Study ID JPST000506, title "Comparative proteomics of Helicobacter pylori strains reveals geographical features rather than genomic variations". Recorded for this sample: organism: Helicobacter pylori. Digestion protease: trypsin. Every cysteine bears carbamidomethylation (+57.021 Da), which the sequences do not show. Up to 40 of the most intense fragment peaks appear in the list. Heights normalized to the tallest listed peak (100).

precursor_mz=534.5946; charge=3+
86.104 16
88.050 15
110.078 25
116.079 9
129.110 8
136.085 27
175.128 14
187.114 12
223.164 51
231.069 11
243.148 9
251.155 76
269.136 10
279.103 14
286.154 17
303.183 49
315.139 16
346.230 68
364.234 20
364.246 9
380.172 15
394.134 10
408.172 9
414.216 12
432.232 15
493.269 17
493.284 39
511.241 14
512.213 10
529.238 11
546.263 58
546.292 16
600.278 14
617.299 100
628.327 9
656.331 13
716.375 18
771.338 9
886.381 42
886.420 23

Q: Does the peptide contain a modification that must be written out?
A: No, none to report.

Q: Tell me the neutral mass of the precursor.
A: Computed: 1600.762 Da. Method: (m/z − 1.00728) × 3.

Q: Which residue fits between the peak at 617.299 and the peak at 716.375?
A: The difference is 99.076, which corresponds to valine (V), residue mass 99.068.

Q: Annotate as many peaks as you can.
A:
303.18,y2
546.26,y4
617.30,y5
716.38,y6
364.23,b3
493.28,b4
656.33,b5
886.38,b7
286.15,y2-NH3
414.22,y3-H2O
529.24,y4-NH3
600.28,y5-NH3
346.23,b3-H2O

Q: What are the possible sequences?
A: HLLEYDDVANEQR
Estimated probability: 0.99

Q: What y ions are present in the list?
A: y2, y4, y5 and y6.